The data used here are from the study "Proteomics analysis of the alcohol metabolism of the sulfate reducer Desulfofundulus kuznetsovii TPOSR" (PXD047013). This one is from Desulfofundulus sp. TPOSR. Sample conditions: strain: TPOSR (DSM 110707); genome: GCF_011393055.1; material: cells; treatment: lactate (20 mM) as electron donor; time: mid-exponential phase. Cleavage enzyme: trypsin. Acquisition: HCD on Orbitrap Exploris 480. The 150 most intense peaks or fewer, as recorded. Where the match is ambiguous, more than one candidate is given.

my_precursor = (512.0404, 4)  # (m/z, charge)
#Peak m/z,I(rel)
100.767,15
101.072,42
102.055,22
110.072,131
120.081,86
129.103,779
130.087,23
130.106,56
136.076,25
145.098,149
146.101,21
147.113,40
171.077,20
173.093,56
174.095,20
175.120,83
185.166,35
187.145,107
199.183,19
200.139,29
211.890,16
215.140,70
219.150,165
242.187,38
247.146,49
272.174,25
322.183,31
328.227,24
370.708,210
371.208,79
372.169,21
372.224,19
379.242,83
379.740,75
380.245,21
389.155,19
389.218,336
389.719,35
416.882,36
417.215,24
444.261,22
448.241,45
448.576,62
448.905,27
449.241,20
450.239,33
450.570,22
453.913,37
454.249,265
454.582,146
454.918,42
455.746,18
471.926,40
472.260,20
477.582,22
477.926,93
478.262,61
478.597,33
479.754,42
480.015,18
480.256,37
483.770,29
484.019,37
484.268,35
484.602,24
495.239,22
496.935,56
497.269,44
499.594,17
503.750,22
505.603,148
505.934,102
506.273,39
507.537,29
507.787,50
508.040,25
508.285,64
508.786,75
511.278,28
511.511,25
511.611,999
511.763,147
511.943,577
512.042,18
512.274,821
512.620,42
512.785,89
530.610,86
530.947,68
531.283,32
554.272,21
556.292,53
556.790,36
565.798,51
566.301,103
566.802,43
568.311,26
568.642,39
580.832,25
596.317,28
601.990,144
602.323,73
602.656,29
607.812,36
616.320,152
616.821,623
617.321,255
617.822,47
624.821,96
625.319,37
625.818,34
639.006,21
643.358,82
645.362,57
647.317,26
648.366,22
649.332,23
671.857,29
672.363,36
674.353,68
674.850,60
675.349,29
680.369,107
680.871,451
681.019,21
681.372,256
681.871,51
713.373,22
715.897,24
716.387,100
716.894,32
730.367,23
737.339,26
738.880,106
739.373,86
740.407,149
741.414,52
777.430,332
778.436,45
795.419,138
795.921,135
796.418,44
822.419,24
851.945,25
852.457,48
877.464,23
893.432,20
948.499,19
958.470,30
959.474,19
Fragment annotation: 370.708 is y6++, 740.407 is y6, 601.990 is y15+++, 795.419 is y13++, 795.921 is y13++ M+1, 110.072 is imm(H), 738.880 is y12++, 566.301 is int(PPEKN), 624.821 is y10++, 530.610 is y13+++, 175.120 is y1, 643.358 is y5, 371.208 is y6++ M+1, 602.323 is y15+++ M+1, 530.947 is y13+++ M+1, 674.353 is y11++, 674.850 is y11++ M+1, 556.292 is y9++, 741.414 is y6 M+1, 507.787 is precursor-NH3++++, 796.418 is y13++ M+2, 568.642 is y14+++ M+1, 242.187 is b2, 484.019 is y16++++ M+1, 625.319 is y10++ M+1, 556.790 is y9++ M+1, 416.882 is y10+++, 484.268 is y16++++ M+2, 625.818 is y10++ M+2, 531.283 is y13+++ M+2, 322.183 is y5++, 602.656 is y15+++ M+2, 507.537 is precursor-H2O++++, 675.349 is y11++ M+2, 483.770 is y16++++, 568.311 is y14+++, 136.076 is imm(Y), 851.945 is y14++, 508.040 is precursor-NH3++++ M+1, 417.215 is y10+++ M+1, 328.227 is int(TLL), 877.464 is y7, 730.367 is y12-NH3++, 102.055 is imm(E), 372.169 is int(HYA), 948.499 is y8, 512.042 is precursor++++
Proposed peptide: LKTLLEVHYAHPPEKNR [firm]
Modified residues: none; Chemical formula: C93H149N27O25; Calculated monoisotopic mass: 2044.1218 Da; Explained intensity: 22%; Cleavages seen: 13 of 16; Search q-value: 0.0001; Source protein: C-di-GMP-binding flagellar brake protein YcgR, contains PilZNR and PilZ domains (SAMN02745219_01566, A0A1M6FVL4); Precursor neutral mass: 2044.132 Da; Order not fixed by the main ion series: P13-N16